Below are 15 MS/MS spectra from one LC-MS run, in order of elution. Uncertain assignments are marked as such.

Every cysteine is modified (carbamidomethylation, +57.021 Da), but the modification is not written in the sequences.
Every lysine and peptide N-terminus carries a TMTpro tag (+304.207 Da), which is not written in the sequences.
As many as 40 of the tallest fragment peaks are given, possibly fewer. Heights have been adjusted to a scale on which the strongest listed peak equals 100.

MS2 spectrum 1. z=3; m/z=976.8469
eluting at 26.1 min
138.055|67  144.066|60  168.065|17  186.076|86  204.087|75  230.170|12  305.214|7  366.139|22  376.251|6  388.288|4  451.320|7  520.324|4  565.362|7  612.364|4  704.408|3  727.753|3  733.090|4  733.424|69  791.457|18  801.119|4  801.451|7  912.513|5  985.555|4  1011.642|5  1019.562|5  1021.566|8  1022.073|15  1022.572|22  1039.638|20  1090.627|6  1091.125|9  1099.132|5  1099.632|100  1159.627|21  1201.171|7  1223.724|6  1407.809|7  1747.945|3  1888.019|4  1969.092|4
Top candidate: ASGSKPSPSPENK with O-linked sugar of composition HexNAc2Hex2 (+730.264 Da); the site is not settled (0.90)
Precursor neutral mass: 2927.519 Da
Interpreted peaks: y(1) at 451.32, y(2) at 565.36, y(4) at 791.46, y(8) at 1159.63, b(1) at 376.25, b(5) at 1039.64, b(5)^2+ at 520.32, b(7) at 1223.72, b(7)^2+ at 612.36, b(9) at 1407.81, b(9)^2+ at 704.41, b(12) at 1747.95, a(5) at 1011.64, oxonium HexNAc fragment at 138.06, oxonium HexNAc fragment at 144.07, oxonium HexNAc-2H2O at 168.07, oxonium HexNAc-H2O at 186.08, oxonium HexNAc at 204.09, oxonium HexHexNAc at 366.14, Y0^3+ at 733.42, Y1^3+ at 801.12, Y0^2+ at 1099.63, Y1^2+ at 1201.17, intact tag at 305.21, Y1^3+ isotope at 801.45

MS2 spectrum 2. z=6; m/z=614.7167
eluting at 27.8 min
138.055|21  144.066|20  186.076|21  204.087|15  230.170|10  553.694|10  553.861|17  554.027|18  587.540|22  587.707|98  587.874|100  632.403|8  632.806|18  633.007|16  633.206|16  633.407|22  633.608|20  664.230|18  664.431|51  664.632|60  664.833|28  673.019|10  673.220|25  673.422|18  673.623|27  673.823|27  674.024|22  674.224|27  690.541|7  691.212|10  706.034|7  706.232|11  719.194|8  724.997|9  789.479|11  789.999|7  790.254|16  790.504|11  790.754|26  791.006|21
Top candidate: none found
Precursor neutral mass: 3682.257 Da

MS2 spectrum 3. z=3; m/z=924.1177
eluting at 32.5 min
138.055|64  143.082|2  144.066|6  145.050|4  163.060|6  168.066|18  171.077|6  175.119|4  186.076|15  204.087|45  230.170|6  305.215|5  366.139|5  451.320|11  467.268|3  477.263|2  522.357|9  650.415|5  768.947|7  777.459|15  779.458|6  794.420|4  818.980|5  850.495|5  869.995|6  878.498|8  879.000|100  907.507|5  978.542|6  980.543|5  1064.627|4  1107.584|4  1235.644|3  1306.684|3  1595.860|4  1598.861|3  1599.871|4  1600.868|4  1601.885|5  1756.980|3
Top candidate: N(+1216.42)ATLAEQAK (0.90)
Calculated monoisotopic mass: 2769.3299 Da; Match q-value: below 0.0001; Protein's organism: Homo sapiens; Precursor neutral mass: 2769.331 Da
Interpreted peaks: y(1) at 451.32, y(2) at 522.36, y(3) at 650.42, y(4) at 779.46, y(5) at 850.50, y(7) at 1064.63, oxonium HexNAc fragment at 138.06, oxonium HexNAc fragment at 144.07, oxonium HexNAc-2H2O at 168.07, oxonium HexNAc-H2O at 186.08, oxonium HexNAc at 204.09, oxonium HexHexNAc at 366.14, Y0^2+ at 777.46, Y1^2+ at 879.00, Y2^2+ at 980.54, Y1 at 1756.98, intact tag at 305.22

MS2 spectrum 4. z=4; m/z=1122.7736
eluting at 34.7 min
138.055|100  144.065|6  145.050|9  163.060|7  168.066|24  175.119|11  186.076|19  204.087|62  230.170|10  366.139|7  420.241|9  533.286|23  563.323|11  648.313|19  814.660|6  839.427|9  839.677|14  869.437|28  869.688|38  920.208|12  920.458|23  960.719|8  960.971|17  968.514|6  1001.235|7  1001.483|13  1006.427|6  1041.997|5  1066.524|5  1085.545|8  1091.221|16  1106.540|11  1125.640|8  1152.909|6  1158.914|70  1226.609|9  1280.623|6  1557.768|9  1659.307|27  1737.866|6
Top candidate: DTGKDAVN(+1216.42)CTYKNEDDCVVR (0.90)
Calculated monoisotopic mass: 4487.0659 Da; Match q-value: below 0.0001; Protein's organism: Homo sapiens; Precursor neutral mass: 4487.065 Da
Interpreted peaks: y(1) at 175.12, y(4) at 533.29, y(5) at 648.31, y(8) at 1006.43, b(1) at 420.24, b(5) at 1125.64, b(5)^2+ at 563.32, oxonium HexNAc fragment at 138.06, oxonium HexNAc fragment at 144.07, oxonium HexNAc-2H2O at 168.07, oxonium HexNAc-H2O at 186.08, oxonium HexNAc at 204.09, oxonium HexHexNAc at 366.14, Y1^4+ at 869.44, Y2^4+ at 920.21, Y3^4+ at 960.72, Y4^4+ at 1001.24, Y0^3+ at 1091.22, Y1^3+ at 1158.91, Y2^3+ at 1226.61, Y3^3+ at 1280.62, Y1^2+ at 1737.87, Y1^4+ isotope at 869.69, Y2^4+ isotope at 920.46, Y3^4+ isotope at 960.97, Y4^4+ isotope at 1001.48

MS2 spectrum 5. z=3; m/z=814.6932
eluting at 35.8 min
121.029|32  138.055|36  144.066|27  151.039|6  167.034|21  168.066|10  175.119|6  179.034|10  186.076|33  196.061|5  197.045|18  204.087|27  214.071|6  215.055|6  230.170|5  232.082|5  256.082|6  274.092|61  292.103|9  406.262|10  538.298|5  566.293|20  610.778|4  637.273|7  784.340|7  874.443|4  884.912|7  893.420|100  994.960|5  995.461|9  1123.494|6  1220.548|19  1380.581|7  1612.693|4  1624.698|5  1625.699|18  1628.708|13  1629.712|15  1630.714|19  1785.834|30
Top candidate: TCPPNQFSCASGR with O-linked sugar of composition HexNAc1Hex1NeuAc1 (+656.228 Da); the site is not settled (0.90)
Precursor neutral mass: 2441.058 Da
Interpreted peaks: y(1) at 175.12, y(6) at 637.27, y(7) at 784.34, y(10) at 1123.49, y(11) at 1220.55, y(11)^2+ at 610.78, y(12) at 1380.58, b(1) at 406.26, b(2) at 566.29, b(5) at 874.44, a(2) at 538.30, oxonium HexNAc fragment at 138.06, oxonium HexNAc fragment at 144.07, oxonium HexNAc-2H2O at 168.07, oxonium HexNAc-H2O at 186.08, oxonium HexNAc at 204.09, oxonium NeuAc-H2O at 274.09, oxonium NeuAc at 292.10, Y0^2+ at 893.42, Y1^2+ at 994.96, Y0 at 1785.83, Y1^2+ isotope at 995.46

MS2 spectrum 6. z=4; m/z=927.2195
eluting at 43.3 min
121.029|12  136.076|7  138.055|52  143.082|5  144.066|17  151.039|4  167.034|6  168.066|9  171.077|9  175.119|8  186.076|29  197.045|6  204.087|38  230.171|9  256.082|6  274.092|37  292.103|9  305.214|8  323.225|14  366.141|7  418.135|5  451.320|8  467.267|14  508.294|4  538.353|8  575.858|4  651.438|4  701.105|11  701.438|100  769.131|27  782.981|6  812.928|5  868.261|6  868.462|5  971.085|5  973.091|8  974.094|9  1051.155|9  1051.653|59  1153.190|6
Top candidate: unknown
Precursor neutral mass: 3704.849 Da

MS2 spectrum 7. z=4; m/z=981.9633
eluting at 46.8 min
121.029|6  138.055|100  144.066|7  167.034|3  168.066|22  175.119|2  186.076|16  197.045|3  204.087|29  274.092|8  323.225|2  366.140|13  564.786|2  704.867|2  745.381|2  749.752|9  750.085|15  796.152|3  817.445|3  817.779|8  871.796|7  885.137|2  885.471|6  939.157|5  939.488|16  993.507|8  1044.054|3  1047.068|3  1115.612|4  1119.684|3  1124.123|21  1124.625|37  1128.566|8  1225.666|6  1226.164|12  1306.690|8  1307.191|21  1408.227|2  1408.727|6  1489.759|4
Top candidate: not identified
Precursor neutral mass: 3923.824 Da

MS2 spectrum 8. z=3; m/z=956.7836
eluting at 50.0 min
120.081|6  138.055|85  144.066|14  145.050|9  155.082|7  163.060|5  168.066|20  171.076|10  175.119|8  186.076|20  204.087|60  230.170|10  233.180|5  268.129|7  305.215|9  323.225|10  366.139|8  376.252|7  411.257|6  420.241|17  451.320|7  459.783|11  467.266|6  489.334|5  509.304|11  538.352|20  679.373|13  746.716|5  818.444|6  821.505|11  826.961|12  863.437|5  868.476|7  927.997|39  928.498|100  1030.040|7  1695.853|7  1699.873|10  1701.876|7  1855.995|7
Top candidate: no confident match
Precursor neutral mass: 2867.329 Da

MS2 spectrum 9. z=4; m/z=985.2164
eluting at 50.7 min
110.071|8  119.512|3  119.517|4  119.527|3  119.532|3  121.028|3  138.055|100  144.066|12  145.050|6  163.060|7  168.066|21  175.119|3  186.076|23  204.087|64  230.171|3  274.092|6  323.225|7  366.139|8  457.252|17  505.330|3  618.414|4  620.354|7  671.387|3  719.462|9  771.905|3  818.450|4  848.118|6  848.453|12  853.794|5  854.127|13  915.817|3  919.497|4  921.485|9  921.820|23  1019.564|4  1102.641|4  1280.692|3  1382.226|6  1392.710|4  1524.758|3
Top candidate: TVLTPATNHMGN(+1378.48)VTFTIPANR (0.90)
Calculated monoisotopic mass: 3936.8357 Da; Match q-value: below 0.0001; Protein's organism: Homo sapiens; Precursor neutral mass: 3936.836 Da
Interpreted peaks: y(1) at 175.12, y(4) at 457.25, y(6) at 671.39, y(7) at 818.45, y(8) at 919.50, b(2) at 505.33, b(3) at 618.41, b(4) at 719.46, b(8) at 1102.64, b(9)^2+ at 620.35, oxonium HexNAc fragment at 138.06, oxonium HexNAc fragment at 144.07, oxonium HexNAc-2H2O at 168.07, oxonium HexNAc-H2O at 186.08, oxonium HexNAc at 204.09, oxonium HexHexNAc at 366.14, Y0^3+ at 853.79, Y1^3+ at 921.49, imm H at 110.07, Y0^3+ isotope at 854.13, Y1^3+ isotope at 921.82

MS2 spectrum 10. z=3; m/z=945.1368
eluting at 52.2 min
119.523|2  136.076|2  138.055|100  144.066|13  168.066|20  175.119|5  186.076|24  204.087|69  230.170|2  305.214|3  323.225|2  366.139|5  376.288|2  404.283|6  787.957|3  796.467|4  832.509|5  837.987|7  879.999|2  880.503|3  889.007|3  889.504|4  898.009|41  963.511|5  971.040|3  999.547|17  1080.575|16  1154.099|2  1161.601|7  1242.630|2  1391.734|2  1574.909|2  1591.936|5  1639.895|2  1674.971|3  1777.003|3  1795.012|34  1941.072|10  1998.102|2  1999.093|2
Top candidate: VSLLDN(+1241.45)GTLTVR (0.90)
Calculated monoisotopic mass: 2832.3811 Da; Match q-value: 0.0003; Protein's organism: Homo sapiens; Precursor neutral mass: 2832.389 Da
Interpreted peaks: y(1) at 175.12, b(1) at 404.28, b(5) at 832.51, a(1) at 376.29, oxonium HexNAc fragment at 138.06, oxonium HexNAc fragment at 144.07, oxonium HexNAc-2H2O at 168.07, oxonium HexNAc-H2O at 186.08, oxonium HexNAc at 204.09, oxonium HexHexNAc at 366.14, Y0^2+ at 796.47, Y1^2+ at 898.01, Y1+Fuc^2+ at 971.04, Y2^2+ at 999.55, Y3^2+ at 1080.58, Y4^2+ at 1161.60, Y5^2+ at 1242.63, Y0 at 1591.94, Y1 at 1795.01, Y1+Fuc at 1941.07, Y2 at 1998.10, intact tag at 305.21, Y2 isotope at 1999.09

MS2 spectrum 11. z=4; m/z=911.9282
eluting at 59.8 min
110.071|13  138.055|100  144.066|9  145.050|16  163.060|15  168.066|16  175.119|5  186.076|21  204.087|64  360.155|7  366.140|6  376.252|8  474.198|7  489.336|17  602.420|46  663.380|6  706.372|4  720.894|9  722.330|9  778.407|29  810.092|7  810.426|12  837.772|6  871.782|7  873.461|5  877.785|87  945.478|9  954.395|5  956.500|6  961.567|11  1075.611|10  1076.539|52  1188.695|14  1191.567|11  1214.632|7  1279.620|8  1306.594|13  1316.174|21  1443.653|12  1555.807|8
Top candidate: ALLPFDNLHDDPCLLTN(+1216.42)R (0.90)
Calculated monoisotopic mass: 3643.6770 Da; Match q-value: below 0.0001; Precursor neutral mass: 3643.684 Da
Interpreted peaks: y(1) at 175.12, y(7) at 873.46, b(1) at 376.25, b(2) at 489.34, b(3) at 602.42, b(6) at 961.57, b(7) at 1075.61, b(8) at 1188.70, b(9)^2+ at 663.38, b(10)^2+ at 720.89, b(11) at 1555.81, b(11)^2+ at 778.41, oxonium HexNAc fragment at 138.06, oxonium HexNAc fragment at 144.07, oxonium HexNAc-2H2O at 168.07, oxonium HexNAc-H2O at 186.08, oxonium HexNAc at 204.09, oxonium HexHexNAc at 366.14, Y0^3+ at 810.09, Y1^3+ at 877.79, Y2^3+ at 945.48, Y0^2+ at 1214.63, Y1^2+ at 1316.17, int PFD at 360.16, int PFDN at 474.20, imm H at 110.07, Y0^3+ isotope at 810.43

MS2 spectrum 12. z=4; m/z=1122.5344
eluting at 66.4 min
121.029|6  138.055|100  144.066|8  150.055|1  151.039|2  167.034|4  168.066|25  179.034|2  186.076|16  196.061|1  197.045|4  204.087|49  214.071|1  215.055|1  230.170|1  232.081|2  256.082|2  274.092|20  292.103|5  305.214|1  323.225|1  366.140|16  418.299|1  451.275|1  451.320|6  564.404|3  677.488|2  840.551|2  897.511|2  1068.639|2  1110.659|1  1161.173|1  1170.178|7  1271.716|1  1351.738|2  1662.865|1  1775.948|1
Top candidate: HVNEINATIYLLK plus an N-glycan near 2351 Da; its composition is open (0.90)
Precursor neutral mass: 4486.108 Da
Interpreted peaks: y(1) at 451.32, y(2) at 564.40, y(3) at 677.49, y(4) at 840.55, b(5) at 897.51, oxonium HexNAc fragment at 138.06, oxonium HexNAc fragment at 144.07, oxonium HexNAc-2H2O at 168.07, oxonium HexNAc-H2O at 186.08, oxonium HexNAc at 204.09, oxonium NeuAc-H2O at 274.09, oxonium NeuAc at 292.10, oxonium HexHexNAc at 366.14, Y0^2+ at 1068.64, Y1^2+ at 1170.18, Y2^2+ at 1271.72, intact tag at 305.21

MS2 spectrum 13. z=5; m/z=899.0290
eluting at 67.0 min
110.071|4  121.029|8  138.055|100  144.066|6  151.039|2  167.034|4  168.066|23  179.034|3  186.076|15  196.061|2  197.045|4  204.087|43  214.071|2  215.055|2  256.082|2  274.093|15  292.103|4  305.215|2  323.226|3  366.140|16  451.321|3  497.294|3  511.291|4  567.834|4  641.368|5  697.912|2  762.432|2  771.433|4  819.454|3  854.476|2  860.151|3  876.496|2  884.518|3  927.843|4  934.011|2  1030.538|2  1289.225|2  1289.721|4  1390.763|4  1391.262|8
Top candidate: TIHDLHLFIENIDFN(+1913.68)K (0.90)
Calculated monoisotopic mass: 4490.1018 Da; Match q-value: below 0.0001; Protein's organism: Homo sapiens; Precursor neutral mass: 4490.109 Da
Interpreted peaks: y(1) at 451.32, b(4) at 771.43, b(5) at 884.52, b(6)^2+ at 511.29, b(7)^2+ at 567.83, b(8)^2+ at 641.37, b(9)^2+ at 697.91, b(10)^2+ at 762.43, b(11)^2+ at 819.45, oxonium HexNAc fragment at 138.06, oxonium HexNAc fragment at 144.07, oxonium HexNAc-2H2O at 168.07, oxonium HexNAc-H2O at 186.08, oxonium HexNAc at 204.09, oxonium NeuAc-H2O at 274.09, oxonium NeuAc at 292.10, oxonium HexHexNAc at 366.14, Y0^2+ at 1289.23, Y1^2+ at 1390.76, imm H at 110.07, intact tag at 305.22, Y0^2+ isotope at 1289.72, Y1^2+ isotope at 1391.26

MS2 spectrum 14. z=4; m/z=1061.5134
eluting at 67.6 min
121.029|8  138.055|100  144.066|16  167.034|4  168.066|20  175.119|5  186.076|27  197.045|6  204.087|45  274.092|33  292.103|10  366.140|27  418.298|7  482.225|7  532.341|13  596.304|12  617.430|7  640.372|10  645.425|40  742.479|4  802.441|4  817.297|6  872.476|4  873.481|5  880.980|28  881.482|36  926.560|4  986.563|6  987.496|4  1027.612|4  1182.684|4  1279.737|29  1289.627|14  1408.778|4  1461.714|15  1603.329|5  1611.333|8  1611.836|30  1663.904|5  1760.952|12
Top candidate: INLPPSTGCGCPPGTEPPVLASEVQALR plus O-linked sugar of composition HexNAc2Hex2NeuAc1 (+1021.360 Da), site not determined (0.90)
Precursor neutral mass: 4242.024 Da
Interpreted peaks: y(1) at 175.12, y(7) at 802.44, y(8) at 873.48, y(9) at 986.56, y(11) at 1182.68, y(12) at 1279.74, y(12)^2+ at 640.37, y(13) at 1408.78, y(16) at 1663.90, y(17) at 1760.95, y(17)^2+ at 880.98, b(1) at 418.30, b(2) at 532.34, b(3) at 645.43, b(4) at 742.48, b(6) at 926.56, b(7) at 1027.61, b(11) at 1461.71, a(3) at 617.43, oxonium HexNAc fragment at 138.06, oxonium HexNAc fragment at 144.07, oxonium HexNAc-2H2O at 168.07, oxonium HexNAc-H2O at 186.08, oxonium HexNAc at 204.09, oxonium NeuAc-H2O at 274.09, oxonium NeuAc at 292.10, oxonium HexHexNAc at 366.14, Y0^2+ at 1611.33, int PPGTE at 482.23, y(17)^2+ isotope at 881.48, Y0^2+ isotope at 1611.84

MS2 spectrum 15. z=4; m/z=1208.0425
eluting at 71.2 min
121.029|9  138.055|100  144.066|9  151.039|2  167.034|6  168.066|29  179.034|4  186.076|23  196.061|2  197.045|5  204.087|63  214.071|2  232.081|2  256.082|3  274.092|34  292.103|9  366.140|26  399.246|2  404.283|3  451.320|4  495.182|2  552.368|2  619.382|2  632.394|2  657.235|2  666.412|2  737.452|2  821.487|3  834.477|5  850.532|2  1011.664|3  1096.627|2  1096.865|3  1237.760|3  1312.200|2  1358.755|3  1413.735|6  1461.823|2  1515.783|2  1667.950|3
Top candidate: VIDFN(+2204.77)CTTSSVSSALANTK selected as M+1 (0.90)
Calculated monoisotopic mass: 4827.1545 Da; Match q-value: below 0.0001; Protein's organism: Homo sapiens; Precursor neutral mass: 4828.141 Da (M+1 peak)
Interpreted peaks: y(1) at 451.32, y(2) at 552.37, y(3) at 666.41, y(4) at 737.45, y(5) at 850.53, b(1) at 404.28, b(3) at 632.39, oxonium HexNAc fragment at 138.06, oxonium HexNAc fragment at 144.07, oxonium HexNAc-2H2O at 168.07, oxonium HexNAc-H2O at 186.08, oxonium HexNAc at 204.09, oxonium NeuAc-H2O at 274.09, oxonium NeuAc at 292.10, oxonium HexHexNAc at 366.14, oxonium HexHexNAcNeuAc at 657.24, Y0^2+ at 1312.20, Y1^2+ at 1413.74

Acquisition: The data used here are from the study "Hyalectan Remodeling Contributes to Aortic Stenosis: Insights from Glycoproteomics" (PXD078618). The sample was obtained from Homo sapiens. Digested with trypsin. Measured on Orbitrap Ascend (HCD).